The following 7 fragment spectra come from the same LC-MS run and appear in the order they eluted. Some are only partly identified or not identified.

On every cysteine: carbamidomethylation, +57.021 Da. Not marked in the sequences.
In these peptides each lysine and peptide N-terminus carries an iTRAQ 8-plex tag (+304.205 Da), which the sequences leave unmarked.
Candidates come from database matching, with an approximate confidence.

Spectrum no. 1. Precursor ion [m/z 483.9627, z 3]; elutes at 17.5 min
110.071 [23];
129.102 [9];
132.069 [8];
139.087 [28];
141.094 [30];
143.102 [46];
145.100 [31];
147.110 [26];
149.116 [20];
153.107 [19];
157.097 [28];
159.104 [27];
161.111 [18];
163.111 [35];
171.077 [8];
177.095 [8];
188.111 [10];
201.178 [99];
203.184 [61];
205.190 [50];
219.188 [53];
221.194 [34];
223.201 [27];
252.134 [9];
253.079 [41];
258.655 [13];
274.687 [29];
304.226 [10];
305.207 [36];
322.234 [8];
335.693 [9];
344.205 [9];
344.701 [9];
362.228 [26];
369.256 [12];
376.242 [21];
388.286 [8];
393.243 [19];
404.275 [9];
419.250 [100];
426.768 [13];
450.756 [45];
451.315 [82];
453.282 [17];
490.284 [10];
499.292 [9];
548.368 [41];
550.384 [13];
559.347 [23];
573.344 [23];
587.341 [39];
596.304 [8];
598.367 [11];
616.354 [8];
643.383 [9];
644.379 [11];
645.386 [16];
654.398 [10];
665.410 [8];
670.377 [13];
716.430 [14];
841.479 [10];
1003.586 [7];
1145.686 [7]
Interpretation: GGPVTPSPK via the M+2 peak, 0.98
Monoisotopic mass: 1446.8656 Da
Share of listed intensity explained: 19%
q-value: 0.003
Residues whose order the peaks leave open: P3-T5, P6-S7
Fragment matches: 274.69 -> y2^2; 362.23 -> b1; 419.25 -> b2; 451.32 -> y1; 548.37 -> y2; 716.43 -> b5

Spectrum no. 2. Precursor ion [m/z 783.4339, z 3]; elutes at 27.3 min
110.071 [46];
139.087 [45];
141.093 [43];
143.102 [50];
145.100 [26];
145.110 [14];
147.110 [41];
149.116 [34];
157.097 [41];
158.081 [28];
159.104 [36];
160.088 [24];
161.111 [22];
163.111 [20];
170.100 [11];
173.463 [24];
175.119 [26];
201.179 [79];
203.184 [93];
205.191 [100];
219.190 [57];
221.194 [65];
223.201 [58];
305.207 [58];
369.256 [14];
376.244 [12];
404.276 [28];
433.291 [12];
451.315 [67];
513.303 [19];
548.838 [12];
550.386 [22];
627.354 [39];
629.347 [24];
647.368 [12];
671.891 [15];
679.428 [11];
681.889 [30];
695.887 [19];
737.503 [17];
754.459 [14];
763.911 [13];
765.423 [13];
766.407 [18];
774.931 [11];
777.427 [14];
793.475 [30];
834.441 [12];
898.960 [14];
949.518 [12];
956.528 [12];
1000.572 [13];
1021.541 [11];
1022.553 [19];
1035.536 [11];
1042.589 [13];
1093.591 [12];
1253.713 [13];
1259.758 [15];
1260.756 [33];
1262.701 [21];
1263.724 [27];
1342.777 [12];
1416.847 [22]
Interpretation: KQCVEHYNEVK via the M+2 peak, 0.99
Monoisotopic mass: 2345.2930 Da
Share of listed intensity explained: 21%
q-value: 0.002
Residues whose order the peaks leave open: V4-E5
Fragment matches: 110.07 -> immonium H; 369.26 -> b1^2; 433.29 -> b2^2; 451.32 -> y1; 513.30 -> b3^2; 550.39 -> y2; 627.35 -> b5^2; 679.43 -> y3; 695.89 -> b6^2; 737.50 -> b1; 777.43 -> b7^2; 793.48 -> y4; 834.44 -> b8^2; 898.96 -> b9^2; 956.53 -> y5; 1093.59 -> y6; 1253.71 -> b5

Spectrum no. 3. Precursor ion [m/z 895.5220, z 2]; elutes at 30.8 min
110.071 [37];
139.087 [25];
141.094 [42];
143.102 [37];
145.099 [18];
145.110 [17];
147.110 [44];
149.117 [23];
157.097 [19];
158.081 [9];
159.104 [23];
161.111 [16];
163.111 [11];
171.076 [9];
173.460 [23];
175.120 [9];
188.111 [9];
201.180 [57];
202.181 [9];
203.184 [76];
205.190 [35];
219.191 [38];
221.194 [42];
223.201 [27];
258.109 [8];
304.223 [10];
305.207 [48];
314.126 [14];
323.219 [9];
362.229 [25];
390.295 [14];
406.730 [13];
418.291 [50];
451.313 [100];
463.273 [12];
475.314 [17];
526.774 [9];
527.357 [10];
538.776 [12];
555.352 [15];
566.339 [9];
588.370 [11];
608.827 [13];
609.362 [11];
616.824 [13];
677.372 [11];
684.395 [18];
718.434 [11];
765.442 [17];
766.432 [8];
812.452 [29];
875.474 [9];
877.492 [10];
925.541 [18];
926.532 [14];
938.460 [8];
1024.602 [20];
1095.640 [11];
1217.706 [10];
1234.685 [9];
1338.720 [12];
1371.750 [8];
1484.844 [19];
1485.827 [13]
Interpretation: LHEQLVAQDK via the M+1 peak, 0.99
Monoisotopic mass: 1788.0355 Da
Share of listed intensity explained: 30%
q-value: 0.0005
Residues whose order the peaks leave open: none
Fragment matches: 110.07 -> immonium H; 390.30 -> a1; 418.29 -> b1; 451.31 -> y1; 463.27 -> b5^2; 527.36 -> a2; 555.35 -> b2; 566.34 -> y2; 677.37 -> y3-NH3; 684.40 -> b3; 765.44 -> y4; 812.45 -> b4; 925.54 -> b5; 1024.60 -> b6; 1095.64 -> b7; 1234.69 -> y8; 1338.72 -> b9; 1371.75 -> y9

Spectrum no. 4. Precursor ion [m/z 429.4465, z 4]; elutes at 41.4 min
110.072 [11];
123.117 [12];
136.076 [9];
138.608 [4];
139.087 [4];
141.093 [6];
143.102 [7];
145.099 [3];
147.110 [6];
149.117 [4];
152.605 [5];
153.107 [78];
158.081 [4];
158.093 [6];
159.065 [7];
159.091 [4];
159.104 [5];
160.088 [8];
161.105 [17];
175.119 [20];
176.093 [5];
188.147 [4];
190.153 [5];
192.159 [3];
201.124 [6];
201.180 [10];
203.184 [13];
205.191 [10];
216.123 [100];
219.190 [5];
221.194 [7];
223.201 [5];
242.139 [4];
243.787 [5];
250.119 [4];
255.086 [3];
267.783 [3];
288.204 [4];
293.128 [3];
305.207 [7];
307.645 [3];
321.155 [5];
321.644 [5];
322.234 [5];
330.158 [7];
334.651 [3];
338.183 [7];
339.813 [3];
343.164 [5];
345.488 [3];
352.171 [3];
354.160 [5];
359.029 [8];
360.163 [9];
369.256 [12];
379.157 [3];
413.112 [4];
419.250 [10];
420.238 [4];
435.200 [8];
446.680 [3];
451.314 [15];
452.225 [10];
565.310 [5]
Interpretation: NTQDFSDINYR, carrying a potassium ion in place of a proton (+37.956 Da) at an undetermined site, 0.40
Fragment matches: 136.08 -> immonium Y; 158.09 -> y1-NH3; 175.12 -> y1; 321.16 -> y2-NH3; 338.18 -> y2; 435.20 -> y3-NH3; 452.23 -> y3; 565.31 -> y4

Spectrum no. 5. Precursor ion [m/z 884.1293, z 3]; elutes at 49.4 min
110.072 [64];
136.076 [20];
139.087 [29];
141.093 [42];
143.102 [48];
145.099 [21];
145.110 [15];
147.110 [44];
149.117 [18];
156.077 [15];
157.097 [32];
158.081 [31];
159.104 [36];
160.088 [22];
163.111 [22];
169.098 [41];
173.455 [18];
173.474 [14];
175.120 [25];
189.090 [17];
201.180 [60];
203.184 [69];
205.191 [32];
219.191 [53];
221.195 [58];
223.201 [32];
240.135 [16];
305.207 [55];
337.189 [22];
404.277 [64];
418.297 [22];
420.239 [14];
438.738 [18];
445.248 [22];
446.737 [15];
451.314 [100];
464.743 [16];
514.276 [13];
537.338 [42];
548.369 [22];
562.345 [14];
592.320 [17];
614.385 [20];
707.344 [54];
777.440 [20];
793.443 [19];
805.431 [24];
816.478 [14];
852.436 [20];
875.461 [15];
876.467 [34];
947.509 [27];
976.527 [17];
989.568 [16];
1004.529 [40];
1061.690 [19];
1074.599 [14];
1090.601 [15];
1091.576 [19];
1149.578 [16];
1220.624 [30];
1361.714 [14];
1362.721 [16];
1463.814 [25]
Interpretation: VSAENAAGVGEPSSP(+15.99)TVYYK, 0.50; VSAENAAGVGEP(+15.99)SSPTVYYK, 0.20
Fragment matches for the first candidate: 136.08 -> immonium Y; 404.28 -> b1; 451.31 -> y1; 562.35 -> b3; 614.39 -> y2; 777.44 -> y3; 805.43 -> b5; 852.44 -> y13^2; 876.47 -> b6; 947.51 -> b7; 976.53 -> a8; 1004.53 -> b8; 1090.60 -> y6; 1361.71 -> y9; 1362.72 -> y9 13C

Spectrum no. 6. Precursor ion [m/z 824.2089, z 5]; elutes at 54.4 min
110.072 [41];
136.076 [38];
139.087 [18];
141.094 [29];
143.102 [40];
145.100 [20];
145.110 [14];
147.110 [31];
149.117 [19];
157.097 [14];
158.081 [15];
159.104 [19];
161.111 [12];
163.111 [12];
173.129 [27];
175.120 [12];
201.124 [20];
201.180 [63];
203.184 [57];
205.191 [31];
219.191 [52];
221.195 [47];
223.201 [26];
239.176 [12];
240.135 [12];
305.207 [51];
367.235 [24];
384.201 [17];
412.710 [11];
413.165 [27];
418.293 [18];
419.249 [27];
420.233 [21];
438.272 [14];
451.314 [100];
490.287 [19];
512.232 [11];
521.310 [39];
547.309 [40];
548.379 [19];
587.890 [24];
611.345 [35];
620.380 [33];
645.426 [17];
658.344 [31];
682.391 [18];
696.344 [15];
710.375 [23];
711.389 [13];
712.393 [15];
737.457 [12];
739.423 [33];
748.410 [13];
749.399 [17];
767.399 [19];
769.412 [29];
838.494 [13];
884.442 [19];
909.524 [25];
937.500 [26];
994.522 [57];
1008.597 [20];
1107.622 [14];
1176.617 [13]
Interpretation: NAGYGGLGLSIEGPSKVDINCEDM(+15.99)EDGTCK via the M+2 peak, 0.65; NAGYGGLGLSIEGP(+15.99)SKVDINCEDMEDGTCK via the M+2 peak, 0.20
Fragment matches for the first candidate: 136.08 -> immonium Y; 419.25 -> b1; 451.31 -> y1; 490.29 -> b2; 547.31 -> b3; 611.35 -> y2; 710.38 -> b4; 712.39 -> y3; 767.40 -> b5; 769.41 -> y4; 884.44 -> y5; 937.50 -> b7; 994.52 -> b8; 1107.62 -> b9; 1176.62 -> b10-H2O

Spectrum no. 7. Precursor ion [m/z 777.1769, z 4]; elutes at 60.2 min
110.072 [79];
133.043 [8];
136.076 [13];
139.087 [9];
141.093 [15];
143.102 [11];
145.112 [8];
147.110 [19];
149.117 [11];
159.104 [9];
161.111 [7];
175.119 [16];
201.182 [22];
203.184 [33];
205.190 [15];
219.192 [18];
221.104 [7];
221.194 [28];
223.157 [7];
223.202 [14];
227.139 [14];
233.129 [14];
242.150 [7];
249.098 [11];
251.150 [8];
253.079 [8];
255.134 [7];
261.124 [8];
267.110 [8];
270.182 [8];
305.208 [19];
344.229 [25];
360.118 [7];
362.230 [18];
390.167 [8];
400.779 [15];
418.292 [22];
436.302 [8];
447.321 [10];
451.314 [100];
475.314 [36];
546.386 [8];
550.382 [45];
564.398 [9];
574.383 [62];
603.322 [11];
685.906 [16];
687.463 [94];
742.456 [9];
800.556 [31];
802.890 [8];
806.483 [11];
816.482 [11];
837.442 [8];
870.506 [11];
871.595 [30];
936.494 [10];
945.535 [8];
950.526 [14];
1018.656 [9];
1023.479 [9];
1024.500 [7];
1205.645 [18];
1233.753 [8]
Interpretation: GLVLIAFSQHLQQCPYEEHVK via the M+1 peak, 0.99
Monoisotopic mass: 3103.6738 Da
Share of listed intensity explained: 66%
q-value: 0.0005
Residues whose order the peaks leave open: S8-Q9, P15-Y16
Fragment matches: 110.07 -> immonium H; 133.04 -> immonium C(cam); 136.08 -> immonium Y; 223.16 -> HL-CO internal; 233.13 -> PY-CO internal; 242.15 -> LQ internal; 249.10 -> EH-H2O internal; 251.15 -> HL internal; 261.12 -> PY internal; 267.11 -> EH internal; 344.23 -> y3^2; 362.23 -> b1; 390.17 -> PYE internal; 447.32 -> a2; 451.31 -> y1; 475.31 -> b2; 546.39 -> a3; 550.38 -> y2; 574.38 -> b3; 603.32 -> y7^2; 685.91 -> b10^2; 687.46 -> b4; 742.46 -> b11^2; 800.56 -> b5; 802.89 -> y10-NH3^2; 806.48 -> b12^2; 816.48 -> y4; 870.51 -> b13^2; 871.60 -> b6; 945.54 -> y5; 950.53 -> b14^2; 1018.66 -> b7; 1205.65 -> y7; 1233.75 -> b9

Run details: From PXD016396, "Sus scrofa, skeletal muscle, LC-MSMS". The biological material was derived from Sus scrofa domesticus. Weaned piglets were fed a control diet (1.31% lysine), a lysine-deficient diet (0.83%), or a lysine-deficient diet followed by rescue with the control level, to test whether satellite cells and the mTORC1 pathway mediate lysine-driven muscle growth. Longissimus dorsi muscle from day 28 was analysed by 8-plex iTRAQ proteomics, with the three diet groups multiplexed in each run. Conditions of this sample: run type: fraction series; strain: Duroc x Landrace x Large White crossbred; material: longissimus dorsi skeletal muscle; multiplexed diets: control (1.31% lysine), lysine deficiency (0.83% lysine), lysine rescue, pooled reference; fraction: 10. The digestion used trypsin. Acquisition details: instrument Orbitrap Fusion, fragmentation HCD.